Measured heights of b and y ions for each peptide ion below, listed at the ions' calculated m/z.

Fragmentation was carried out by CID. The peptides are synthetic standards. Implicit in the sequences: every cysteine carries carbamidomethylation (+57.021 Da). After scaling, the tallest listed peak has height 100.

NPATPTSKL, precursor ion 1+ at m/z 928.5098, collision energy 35
347.2289 [4] "y3"
384.1878 [8] "b4"
448.2766 [3] "y4"
545.3293 [100] "y5"
582.2882 [3] "b6"
646.3770 [44] "y6"
669.3203 [8] "b7"
717.4141 [20] "y7"
797.4152 [29] "b8"
814.4669 [32] "y8"

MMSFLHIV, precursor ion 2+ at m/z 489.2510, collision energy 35
231.1703 [2] "y2"
263.0883 [28] "b2"
350.1203 [5] "b3"
358.2105 [3] "y6 2+"
368.2292 [6] "y3"
374.1695 [2] "b6 2+"
423.7307 [2] "y7 2+"
430.7115 [12] "b7 2+"
481.3133 [7] "y4"
610.2728 [2] "b5"
628.3817 [9] "y5"
715.4138 [100] "y6"
747.3317 [5] "b6"
846.4542 [15] "y7"
860.4157 [3] "b7"

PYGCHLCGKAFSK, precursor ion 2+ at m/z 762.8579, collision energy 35
234.1448 [12] "y2"
261.1234 [7] "b2"
318.1448 [13] "b3"
319.1870 [2] "y6 2+"
381.2133 [35] "y3"
399.2024 [8] "y7 2+"
444.6782 [3] "b7 2+"
452.2504 [42] "y4"
455.7444 [3] "y8 2+"
473.1889 [12] "b8 2+"
478.1755 [23] "b4"
524.2739 [15] "y9 2+"
537.2364 [13] "b9 2+"
572.7549 [22] "b10 2+"
580.3453 [17] "y5"
604.2892 [5] "y10 2+"
615.2344 [48] "b5"
632.7999 [100] "y11 2+"
637.3668 [38] "y6"
646.2892 [65] "b11 2+"
689.8052 [57] "b12 2+"
714.3315 [90] "y12 2+"
728.3185 [88] "b6"
797.3975 [73] "y7"
888.3491 [48] "b7"
910.4815 [47] "y8"
945.3705 [10] "b8"
1047.5404 [48] "y9"
1073.4656 [52] "b9"
1144.5027 [20] "b10"
1207.5710 [12] "y10"
1264.5925 [37] "y11"
1291.5710 [52] "b11"
1378.6031 [17] "b12"

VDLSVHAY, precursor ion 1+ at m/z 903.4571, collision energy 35
390.1772 [42] "y3"
415.2187 [1] "b4"
489.2456 [6] "y4"
514.2871 [3] "b5"
576.2776 [7] "y5"
651.3461 [51] "b6"
689.3617 [50] "y6"
722.3832 [100] "b7"
804.3887 [2] "y7"

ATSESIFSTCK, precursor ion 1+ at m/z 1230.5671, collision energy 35
389.1667 [4] "b4"
408.1911 [14] "y3"
476.1987 [2] "b5"
495.2232 [48] "y4"
589.2828 [7] "b6"
642.2916 [100] "y5"
736.3512 [4] "b7"
755.3756 [25] "y6"
823.3832 [7] "b8"
842.4077 [56] "y7"
924.4309 [2] "b9"
971.4503 [11] "y8"
1058.4823 [28] "y9"
1084.4615 [3] "b10"
1159.5299 [5] "y10"

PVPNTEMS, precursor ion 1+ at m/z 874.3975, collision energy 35
509.2718 [1] "b5"
638.3144 [8] "b6"
678.2763 [100] "y6"
769.3549 [18] "b7"
777.3447 [1] "y7"

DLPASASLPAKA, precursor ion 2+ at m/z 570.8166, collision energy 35
218.1499 [1] "y2"
229.1183 [3] "b2"
326.1711 [2] "b3"
386.2398 [15] "y4"
397.2082 [2] "b4"
456.7611 [100] "y10 2+"
484.2402 [3] "b5"
499.3239 [4] "y5"
526.2928 [7] "b11 2+"
555.2773 [4] "b6"
586.3559 [3] "y6"
642.3093 [3] "b7"
657.3930 [3] "y7"
744.4250 [3] "y8"
755.3934 [10] "b8"
815.4622 [2] "y9"
912.5149 [10] "y10"
923.4833 [3] "b10"

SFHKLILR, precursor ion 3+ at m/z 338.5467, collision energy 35
175.1190 [20] "y1"
186.5870 [2] "b3 2+"
201.1472 [4] "y3 2+"
235.1077 [12] "b2"
250.6344 [5] "b4 2+"
257.6892 [5] "y4 2+"
288.2030 [31] "y2"
307.1765 [24] "b5 2+"
321.7367 [16] "y5 2+"
363.7185 [12] "b6 2+"
372.1666 [6] "b3"
390.2661 [100] "y6 2+"
401.2871 [24] "y3"
420.2605 [3] "b7 2+"
463.8004 [18] "y7 2+"
500.2616 [5] "b4"
514.3712 [10] "y4"
613.3456 [3] "b5"
642.4661 [3] "y5"

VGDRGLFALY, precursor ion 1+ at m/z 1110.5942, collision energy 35
428.2252 [9] "b4"
485.2467 [2] "b5"
598.3307 [3] "b6"
683.3763 [3] "y6"
745.3992 [6] "b7"
816.4363 [15] "b8"
839.4774 [100] "y7"
929.5203 [39] "b9"
954.5043 [7] "y8"
1011.5258 [1] "y9"

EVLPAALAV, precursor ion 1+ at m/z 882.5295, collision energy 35
510.2922 [3] "b5"
541.3344 [54] "y6"
581.3293 [30] "b6"
654.4185 [16] "y7"
694.4134 [62] "b7"
765.4505 [100] "b8"

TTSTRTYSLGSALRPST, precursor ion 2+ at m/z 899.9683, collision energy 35
304.1503 [4] "y3"
460.2514 [3] "y4"
547.2834 [7] "b5"
573.3355 [4] "y5"
613.8042 [3] "b12 2+"
644.3726 [10] "y6"
648.3311 [3] "b6"
704.8808 [4] "y13 2+"
731.4046 [6] "y7"
748.3968 [54] "b14 2+"
755.4046 [7] "y14 2+"
788.4261 [16] "y8"
796.9232 [4] "b15 2+"
798.9207 [3] "y15 2+"
811.3945 [10] "b7"
840.4392 [49] "b16 2+"
849.4445 [100] "y16 2+"
988.5422 [15] "y10"
1011.5106 [7] "b9"
1068.5320 [3] "b10"
1151.6055 [13] "y11"
1155.5641 [4] "b11"
1226.6012 [9] "b12"
1252.6532 [18] "y12"
1339.6852 [10] "b13"

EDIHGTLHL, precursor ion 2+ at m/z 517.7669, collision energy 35
245.0768 [8] "b2"
269.1608 [13] "y2"
270.6606 [2] "y5 2+"
339.1901 [29] "y6 2+"
358.1609 [3] "b3"
382.2449 [5] "y3"
395.7321 [96] "y7 2+"
452.2196 [100] "b8 2+"
453.2456 [37] "y8 2+"
483.2926 [6] "y4"
495.2198 [27] "b4"
540.3140 [54] "y5"
552.2413 [3] "b5"
653.2889 [3] "b6"
677.3729 [30] "y6"
766.3730 [10] "b7"
790.4570 [4] "y7"
903.4319 [4] "b8"